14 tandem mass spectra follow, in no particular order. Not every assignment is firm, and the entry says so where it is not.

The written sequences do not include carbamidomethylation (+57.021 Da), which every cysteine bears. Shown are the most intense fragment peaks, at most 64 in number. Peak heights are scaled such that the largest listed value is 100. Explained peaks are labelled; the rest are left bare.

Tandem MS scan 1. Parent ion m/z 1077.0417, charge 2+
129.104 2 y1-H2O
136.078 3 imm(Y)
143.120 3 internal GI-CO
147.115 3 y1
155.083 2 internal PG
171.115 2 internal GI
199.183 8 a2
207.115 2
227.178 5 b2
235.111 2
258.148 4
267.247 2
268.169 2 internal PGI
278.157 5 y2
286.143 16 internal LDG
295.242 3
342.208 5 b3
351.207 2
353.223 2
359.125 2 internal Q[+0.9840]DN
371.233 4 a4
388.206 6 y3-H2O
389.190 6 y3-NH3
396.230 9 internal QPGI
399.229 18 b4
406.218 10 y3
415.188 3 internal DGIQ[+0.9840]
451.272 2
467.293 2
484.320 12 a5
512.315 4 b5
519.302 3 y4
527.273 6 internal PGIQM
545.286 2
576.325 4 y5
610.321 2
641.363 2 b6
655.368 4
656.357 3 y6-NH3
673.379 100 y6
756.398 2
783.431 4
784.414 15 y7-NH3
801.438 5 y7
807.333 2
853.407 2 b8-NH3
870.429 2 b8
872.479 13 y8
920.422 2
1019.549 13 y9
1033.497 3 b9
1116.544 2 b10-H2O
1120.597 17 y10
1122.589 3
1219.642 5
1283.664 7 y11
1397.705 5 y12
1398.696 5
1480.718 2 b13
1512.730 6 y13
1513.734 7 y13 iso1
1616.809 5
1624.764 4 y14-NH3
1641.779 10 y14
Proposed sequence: LLDGIQ[+0.9840]DNYTFAQPGIQMK
Chance of being right: 95%
Competing matches: LLDGIQDN[+0.9840]YTFAQPGIQMK, 5%
Too few site-determining ions to place the modification firmly.
Calculated monoisotopic mass: 2152.0511 Da; Intensity explained: 86%

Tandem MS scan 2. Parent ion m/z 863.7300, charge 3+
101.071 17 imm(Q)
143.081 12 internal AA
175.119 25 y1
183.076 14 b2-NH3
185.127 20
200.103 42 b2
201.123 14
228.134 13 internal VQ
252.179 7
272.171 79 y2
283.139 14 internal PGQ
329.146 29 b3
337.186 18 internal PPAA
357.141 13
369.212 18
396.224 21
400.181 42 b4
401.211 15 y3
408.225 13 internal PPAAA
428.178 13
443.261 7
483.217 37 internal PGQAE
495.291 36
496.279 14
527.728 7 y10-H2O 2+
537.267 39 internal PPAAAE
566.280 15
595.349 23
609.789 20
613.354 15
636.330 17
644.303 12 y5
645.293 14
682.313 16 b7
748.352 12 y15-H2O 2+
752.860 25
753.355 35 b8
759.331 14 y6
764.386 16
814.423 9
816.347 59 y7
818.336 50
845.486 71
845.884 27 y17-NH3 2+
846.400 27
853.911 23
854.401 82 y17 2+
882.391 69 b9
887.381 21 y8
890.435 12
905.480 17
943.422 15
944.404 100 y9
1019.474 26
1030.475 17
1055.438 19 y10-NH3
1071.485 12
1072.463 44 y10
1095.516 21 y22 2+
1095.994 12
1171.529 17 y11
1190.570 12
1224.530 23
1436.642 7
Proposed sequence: AQEAPGQAEPPAAAEVQGAGN[+0.9840]ENEPR
Chance of being right: 70%
Competing matches: AQEAPGQAEPPAAAEVQGAGNEN[+0.9840]EPR, 30%
Too few site-determining ions to place the modification firmly.

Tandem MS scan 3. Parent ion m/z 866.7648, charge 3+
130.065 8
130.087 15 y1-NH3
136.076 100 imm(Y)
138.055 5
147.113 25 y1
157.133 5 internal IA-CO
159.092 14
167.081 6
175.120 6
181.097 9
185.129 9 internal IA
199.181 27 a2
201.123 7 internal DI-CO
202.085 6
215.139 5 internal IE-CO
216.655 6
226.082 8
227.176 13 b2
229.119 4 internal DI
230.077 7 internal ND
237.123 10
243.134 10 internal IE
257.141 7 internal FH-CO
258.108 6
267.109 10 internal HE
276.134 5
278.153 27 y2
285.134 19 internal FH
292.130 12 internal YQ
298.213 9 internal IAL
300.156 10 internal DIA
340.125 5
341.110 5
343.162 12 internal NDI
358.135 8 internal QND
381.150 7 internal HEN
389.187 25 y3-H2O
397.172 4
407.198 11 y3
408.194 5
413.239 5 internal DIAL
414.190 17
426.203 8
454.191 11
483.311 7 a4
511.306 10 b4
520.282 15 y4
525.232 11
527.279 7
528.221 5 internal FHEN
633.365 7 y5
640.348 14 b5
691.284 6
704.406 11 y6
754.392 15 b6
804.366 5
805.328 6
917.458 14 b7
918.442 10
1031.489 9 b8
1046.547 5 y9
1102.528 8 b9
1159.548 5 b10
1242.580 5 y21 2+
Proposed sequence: IIFHENYNAGTYQNDIALIEMK with an M+1 precursor
Chance of being right: 90%
Calculated monoisotopic mass: 2596.2632 Da; Intensity explained: 73%

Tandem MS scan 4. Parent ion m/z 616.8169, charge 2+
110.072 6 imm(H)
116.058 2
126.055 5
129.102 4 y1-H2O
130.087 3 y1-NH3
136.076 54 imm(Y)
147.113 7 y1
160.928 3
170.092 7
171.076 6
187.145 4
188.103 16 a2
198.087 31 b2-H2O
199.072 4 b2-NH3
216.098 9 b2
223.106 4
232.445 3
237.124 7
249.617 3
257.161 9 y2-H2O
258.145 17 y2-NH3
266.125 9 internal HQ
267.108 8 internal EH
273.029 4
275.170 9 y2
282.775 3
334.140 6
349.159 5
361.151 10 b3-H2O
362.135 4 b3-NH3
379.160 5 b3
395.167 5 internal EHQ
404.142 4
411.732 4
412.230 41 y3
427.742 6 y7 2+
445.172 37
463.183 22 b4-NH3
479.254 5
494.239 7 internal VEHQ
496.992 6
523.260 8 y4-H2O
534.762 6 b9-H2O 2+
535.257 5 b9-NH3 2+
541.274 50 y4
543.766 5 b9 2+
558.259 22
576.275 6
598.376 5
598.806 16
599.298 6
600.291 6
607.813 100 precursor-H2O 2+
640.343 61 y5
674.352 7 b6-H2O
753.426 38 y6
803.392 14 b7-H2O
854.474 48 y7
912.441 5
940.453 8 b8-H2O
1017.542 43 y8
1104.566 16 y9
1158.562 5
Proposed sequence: QSYTLVEHQK
Chance of being right: 99%
Calculated monoisotopic mass: 1231.6197 Da; Intensity explained: 78%

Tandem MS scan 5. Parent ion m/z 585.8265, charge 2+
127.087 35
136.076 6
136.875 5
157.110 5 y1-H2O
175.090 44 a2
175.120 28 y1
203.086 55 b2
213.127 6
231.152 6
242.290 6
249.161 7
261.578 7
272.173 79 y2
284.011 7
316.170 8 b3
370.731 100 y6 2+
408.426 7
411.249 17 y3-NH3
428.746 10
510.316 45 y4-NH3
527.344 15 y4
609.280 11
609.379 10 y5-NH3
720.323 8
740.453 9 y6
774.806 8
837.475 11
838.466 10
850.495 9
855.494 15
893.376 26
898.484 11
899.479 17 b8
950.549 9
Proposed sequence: AMLN[+0.9840]NVVRPR
Chance of being right: 99%
Calculated monoisotopic mass: 1169.6339 Da; Intensity explained: 66%

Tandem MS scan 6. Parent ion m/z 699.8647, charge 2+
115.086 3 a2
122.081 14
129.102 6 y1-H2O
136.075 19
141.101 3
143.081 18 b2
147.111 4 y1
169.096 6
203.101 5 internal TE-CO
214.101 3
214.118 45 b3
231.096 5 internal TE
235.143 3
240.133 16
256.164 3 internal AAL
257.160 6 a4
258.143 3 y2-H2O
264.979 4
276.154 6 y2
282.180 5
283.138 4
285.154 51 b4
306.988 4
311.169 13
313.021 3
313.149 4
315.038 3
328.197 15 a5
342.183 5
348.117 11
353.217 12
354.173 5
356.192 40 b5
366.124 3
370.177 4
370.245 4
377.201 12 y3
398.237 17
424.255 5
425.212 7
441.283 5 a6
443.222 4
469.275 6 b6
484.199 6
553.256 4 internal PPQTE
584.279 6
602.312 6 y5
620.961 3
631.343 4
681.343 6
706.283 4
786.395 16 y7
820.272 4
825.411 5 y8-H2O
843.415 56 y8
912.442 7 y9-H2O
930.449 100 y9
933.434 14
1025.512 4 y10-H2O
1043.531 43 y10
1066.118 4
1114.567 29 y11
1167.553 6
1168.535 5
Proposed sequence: AAAAALSGSPPQTEK
Chance of being right: 99%
Calculated monoisotopic mass: 1397.7151 Da; Intensity explained: 68%

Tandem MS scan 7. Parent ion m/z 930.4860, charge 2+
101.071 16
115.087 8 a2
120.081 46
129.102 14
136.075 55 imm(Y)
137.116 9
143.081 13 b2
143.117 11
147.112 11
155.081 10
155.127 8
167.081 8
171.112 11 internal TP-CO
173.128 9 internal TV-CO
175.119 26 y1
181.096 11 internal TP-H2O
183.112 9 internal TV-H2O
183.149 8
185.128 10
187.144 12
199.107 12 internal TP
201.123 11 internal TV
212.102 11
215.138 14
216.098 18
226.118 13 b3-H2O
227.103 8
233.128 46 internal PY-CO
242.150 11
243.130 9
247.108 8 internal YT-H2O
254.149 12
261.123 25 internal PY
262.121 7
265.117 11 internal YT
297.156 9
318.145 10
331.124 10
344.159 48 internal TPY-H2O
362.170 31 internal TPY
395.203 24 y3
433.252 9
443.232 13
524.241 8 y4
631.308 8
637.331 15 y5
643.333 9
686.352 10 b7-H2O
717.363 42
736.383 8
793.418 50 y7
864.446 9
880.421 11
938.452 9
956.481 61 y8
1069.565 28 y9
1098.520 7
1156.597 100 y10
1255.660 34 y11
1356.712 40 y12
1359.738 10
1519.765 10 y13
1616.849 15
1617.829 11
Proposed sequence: AATPYTVSIYGVIQ[+0.9840]GYR
Chance of being right: 99%
Calculated monoisotopic mass: 1858.9465 Da; Intensity explained: 62%

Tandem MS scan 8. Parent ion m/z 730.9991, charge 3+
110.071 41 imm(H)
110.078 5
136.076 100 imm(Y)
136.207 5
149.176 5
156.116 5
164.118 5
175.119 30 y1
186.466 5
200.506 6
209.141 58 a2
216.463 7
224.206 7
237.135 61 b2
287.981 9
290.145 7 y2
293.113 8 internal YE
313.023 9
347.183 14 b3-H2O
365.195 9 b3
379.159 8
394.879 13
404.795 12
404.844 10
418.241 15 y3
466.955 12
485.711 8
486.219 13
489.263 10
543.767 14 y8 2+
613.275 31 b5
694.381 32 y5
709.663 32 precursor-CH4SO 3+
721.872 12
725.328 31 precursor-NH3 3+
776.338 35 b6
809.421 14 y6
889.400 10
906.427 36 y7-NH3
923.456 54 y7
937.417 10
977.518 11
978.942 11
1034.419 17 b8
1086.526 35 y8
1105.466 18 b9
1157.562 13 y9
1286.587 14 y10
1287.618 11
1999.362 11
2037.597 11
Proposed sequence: HVQTM[+15.9949]YEEAYNDYLKDR
Chance of being right: 99%
Calculated monoisotopic mass: 2189.9688 Da; Intensity explained: 75%

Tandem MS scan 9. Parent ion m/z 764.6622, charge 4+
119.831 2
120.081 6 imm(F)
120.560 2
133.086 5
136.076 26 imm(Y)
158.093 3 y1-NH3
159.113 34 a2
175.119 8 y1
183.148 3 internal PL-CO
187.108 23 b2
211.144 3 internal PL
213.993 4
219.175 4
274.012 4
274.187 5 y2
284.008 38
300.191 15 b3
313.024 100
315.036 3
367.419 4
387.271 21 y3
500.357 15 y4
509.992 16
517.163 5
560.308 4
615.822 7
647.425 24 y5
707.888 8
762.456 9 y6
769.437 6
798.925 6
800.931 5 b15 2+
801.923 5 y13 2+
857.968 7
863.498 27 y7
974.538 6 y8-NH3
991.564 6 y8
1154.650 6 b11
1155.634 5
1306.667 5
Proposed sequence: SVIAPLAEHHVSVLM[+15.9949]LSTYQTDFILVR
Chance of being right: 99%
Calculated monoisotopic mass: 3054.6212 Da; Intensity explained: 52%

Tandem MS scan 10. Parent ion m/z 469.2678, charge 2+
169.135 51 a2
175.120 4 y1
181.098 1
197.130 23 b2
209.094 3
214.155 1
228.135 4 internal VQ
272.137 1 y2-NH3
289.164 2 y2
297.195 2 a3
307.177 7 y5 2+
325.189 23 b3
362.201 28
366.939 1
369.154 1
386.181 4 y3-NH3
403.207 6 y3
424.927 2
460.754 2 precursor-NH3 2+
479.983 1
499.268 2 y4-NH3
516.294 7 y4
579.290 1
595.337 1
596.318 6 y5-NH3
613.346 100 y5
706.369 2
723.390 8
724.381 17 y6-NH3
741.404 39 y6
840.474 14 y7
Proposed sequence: PVQPLNNR
Chance of being right: 99%
Calculated monoisotopic mass: 936.5141 Da; Intensity explained: 86%

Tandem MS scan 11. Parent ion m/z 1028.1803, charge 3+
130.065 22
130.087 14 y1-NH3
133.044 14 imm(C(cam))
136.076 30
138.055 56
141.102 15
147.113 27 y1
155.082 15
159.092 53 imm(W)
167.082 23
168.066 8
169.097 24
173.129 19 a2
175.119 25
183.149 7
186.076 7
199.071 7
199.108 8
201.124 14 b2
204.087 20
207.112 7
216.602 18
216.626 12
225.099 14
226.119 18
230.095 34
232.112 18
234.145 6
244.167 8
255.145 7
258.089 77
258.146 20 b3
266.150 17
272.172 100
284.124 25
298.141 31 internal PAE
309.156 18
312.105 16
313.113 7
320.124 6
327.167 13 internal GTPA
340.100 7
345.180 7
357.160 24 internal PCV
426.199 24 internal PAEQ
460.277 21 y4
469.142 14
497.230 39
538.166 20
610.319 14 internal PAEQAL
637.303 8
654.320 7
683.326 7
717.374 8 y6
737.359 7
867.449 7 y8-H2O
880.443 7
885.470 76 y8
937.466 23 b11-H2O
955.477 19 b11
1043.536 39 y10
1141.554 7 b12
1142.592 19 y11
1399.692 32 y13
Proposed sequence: SLGPLGGGSQTWEGSGVLPCVGTPAEQALEK
Chance of being right: 90%
Calculated monoisotopic mass: 3081.5077 Da; Intensity explained: 39%

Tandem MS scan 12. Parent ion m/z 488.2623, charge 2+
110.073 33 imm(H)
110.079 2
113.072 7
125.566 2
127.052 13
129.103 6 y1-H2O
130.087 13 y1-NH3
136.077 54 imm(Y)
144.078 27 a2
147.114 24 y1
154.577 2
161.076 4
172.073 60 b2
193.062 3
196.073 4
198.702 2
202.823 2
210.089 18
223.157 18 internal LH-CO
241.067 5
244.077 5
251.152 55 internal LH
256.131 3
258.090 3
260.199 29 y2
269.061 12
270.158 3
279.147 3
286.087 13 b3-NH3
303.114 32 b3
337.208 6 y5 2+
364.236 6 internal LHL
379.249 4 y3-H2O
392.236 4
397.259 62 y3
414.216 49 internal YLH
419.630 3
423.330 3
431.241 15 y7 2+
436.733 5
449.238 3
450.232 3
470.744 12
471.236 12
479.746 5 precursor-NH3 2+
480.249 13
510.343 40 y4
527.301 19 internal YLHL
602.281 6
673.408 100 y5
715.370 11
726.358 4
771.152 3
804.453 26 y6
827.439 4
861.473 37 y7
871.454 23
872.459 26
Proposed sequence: NGMYLHLK
Chance of being right: 99%
Calculated monoisotopic mass: 974.5008 Da; Intensity explained: 76%

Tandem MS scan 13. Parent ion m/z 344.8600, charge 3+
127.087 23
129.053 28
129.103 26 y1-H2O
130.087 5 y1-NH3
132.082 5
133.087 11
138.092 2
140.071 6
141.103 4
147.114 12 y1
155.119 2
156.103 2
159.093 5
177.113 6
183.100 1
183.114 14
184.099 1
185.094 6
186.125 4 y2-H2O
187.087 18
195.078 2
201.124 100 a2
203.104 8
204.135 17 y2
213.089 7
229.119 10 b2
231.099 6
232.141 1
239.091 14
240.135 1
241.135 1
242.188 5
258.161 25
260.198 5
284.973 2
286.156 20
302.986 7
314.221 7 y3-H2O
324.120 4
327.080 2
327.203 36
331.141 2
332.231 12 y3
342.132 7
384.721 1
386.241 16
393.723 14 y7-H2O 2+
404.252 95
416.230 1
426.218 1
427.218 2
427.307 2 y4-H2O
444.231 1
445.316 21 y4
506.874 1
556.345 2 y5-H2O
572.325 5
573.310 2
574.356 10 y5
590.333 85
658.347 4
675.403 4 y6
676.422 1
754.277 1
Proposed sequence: DLETEIKGK
Chance of being right: 99%
Calculated monoisotopic mass: 1031.5499 Da; Intensity explained: 33%

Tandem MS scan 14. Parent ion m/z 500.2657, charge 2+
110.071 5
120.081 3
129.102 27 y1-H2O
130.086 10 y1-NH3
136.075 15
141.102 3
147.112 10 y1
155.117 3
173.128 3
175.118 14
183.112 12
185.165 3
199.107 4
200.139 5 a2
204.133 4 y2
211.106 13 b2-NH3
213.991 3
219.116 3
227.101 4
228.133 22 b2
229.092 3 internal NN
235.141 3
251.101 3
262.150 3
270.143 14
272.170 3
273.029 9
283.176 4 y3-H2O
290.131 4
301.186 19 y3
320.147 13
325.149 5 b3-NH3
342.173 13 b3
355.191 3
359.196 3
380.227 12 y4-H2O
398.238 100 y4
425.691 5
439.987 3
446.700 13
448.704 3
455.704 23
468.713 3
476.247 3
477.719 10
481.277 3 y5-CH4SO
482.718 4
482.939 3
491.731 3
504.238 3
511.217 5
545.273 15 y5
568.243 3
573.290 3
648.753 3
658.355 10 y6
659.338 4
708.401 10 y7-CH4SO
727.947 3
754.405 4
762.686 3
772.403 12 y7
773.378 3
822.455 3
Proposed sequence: INNLM[+15.9949]PPGK
Chance of being right: 99%
Calculated monoisotopic mass: 998.5219 Da; Intensity explained: 55%

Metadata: Origin (species): Homo sapiens. Digest: trypsin. Precursors were fragmented using HCD.